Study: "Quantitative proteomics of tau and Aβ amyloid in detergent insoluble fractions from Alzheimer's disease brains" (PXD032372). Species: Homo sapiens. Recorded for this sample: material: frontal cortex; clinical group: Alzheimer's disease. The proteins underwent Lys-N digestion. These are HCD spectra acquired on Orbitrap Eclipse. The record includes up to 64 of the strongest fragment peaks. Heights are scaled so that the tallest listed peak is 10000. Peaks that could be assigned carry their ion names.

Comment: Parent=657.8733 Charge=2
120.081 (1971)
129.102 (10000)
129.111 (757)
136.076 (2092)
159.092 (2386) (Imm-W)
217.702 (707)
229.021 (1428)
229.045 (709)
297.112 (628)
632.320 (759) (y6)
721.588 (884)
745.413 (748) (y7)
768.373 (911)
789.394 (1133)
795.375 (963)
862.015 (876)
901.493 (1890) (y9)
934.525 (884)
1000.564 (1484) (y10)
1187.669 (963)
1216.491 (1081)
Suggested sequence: KWVGVILDEAKG, 0.90
PTMs: none
Chemical formula: C61H99N15O17
Calculated mass: 1313.7343 Da
Bonds covered: 4 of 11
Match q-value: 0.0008
Protein match: Dynactin subunit 1 (DCTN1, Q14203)
Residues: 56-67
Observed mass: 1313.732 Da
Order not shown by the fragments: K1-W2, G4-V5, L7-G12